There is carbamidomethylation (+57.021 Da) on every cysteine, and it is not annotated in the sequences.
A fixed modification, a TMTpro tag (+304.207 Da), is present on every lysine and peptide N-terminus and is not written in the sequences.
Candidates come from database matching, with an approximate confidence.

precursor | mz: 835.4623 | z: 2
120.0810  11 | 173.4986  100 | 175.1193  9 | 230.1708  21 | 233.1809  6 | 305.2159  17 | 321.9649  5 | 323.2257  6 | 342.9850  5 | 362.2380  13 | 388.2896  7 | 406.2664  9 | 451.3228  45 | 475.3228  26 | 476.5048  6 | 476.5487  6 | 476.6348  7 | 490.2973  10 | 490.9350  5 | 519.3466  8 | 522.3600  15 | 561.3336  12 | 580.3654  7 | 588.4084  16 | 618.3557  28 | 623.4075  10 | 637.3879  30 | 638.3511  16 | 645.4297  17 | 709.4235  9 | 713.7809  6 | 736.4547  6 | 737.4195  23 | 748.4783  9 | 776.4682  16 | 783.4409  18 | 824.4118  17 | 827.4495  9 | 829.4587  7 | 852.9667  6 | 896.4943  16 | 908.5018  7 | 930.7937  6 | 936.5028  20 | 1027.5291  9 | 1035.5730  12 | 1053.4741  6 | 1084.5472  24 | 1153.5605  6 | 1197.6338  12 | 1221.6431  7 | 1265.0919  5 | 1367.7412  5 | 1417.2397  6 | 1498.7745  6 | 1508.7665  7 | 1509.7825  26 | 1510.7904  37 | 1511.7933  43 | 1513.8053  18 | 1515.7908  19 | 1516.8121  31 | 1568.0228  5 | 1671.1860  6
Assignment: GLLGMCPGEK 99%
Mods: only the fixed ones
Theoretical neutral mass: 1668.9188 Da
Error: -5.3 ppm
Matched intensity: 24%
Bond coverage: 9 of 9
Protein: Peptidyl-prolyl cis-trans isomerase FKBP10 (Fkbp10, Q61576)
Protein positions: 216-225
Protein's organism: Mus musculus
Specificity: one end was not made by the enzyme
Residues the ladder does not order: none
What each peak is: 451.3228: y1, 580.3654: y2, 637.3879: y3, 362.2380: b1, 475.3228: b2, 588.4084: b3, 645.4297: b4, 776.4682: b5, 936.5028: b6, 748.4783: a5, 908.5018: a6, 305.2159: intact tag

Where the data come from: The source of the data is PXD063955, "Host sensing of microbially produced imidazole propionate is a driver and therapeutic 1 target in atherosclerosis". Species: Mus musculus. For digestion, trypsin was used. Mass spectrometer: Orbitrap Fusion. Fragmentation method: HCD.